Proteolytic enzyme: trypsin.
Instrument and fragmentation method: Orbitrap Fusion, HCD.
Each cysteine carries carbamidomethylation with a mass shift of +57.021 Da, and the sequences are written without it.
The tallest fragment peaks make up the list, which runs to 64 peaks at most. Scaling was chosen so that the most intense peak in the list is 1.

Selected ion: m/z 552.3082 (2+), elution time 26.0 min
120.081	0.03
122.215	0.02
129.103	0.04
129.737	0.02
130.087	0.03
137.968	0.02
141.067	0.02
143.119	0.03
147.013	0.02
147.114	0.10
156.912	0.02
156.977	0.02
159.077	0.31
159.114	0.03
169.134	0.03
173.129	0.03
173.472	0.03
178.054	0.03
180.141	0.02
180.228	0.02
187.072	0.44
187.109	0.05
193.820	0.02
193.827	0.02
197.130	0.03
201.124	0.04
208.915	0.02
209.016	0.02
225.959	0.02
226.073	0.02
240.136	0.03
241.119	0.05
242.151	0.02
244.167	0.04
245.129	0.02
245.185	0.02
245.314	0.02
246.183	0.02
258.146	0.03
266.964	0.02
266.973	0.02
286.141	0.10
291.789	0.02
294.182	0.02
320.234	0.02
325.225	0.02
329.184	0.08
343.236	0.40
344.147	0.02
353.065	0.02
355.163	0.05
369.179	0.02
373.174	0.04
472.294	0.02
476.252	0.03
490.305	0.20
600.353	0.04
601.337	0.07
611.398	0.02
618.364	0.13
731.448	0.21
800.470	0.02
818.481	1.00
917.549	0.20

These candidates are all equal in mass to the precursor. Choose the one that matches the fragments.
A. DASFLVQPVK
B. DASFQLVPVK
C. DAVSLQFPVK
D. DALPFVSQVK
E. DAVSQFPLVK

The answer is C.

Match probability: 99%
Fragment ions: 120.081 -> Imm-F; 129.103 -> y1-18; 130.087 -> y1-17; 147.114 -> y1; 159.077 -> a2; 159.114 -> int. VS-28; 169.134 -> int. PV-28; 173.129 -> int. SL-28; 187.072 -> b2; 187.109 -> int. VS; 197.130 -> int. PV; 201.124 -> int. SL; 242.151 -> int. LQ; 245.129 -> int. FP; 246.183 -> y2; 258.146 -> a3; 286.141 -> b3; 325.225 -> y3-18; 329.184 -> int. SLQ; 343.236 -> y3; 355.163 -> b4-18; 373.174 -> b4; 472.294 -> y4-18; 476.252 -> int. SLQF; 490.305 -> y4; 601.337 -> y5-17; 618.364 -> y5; 731.448 -> y6; 800.470 -> y7-18; 818.481 -> y7; 917.549 -> y8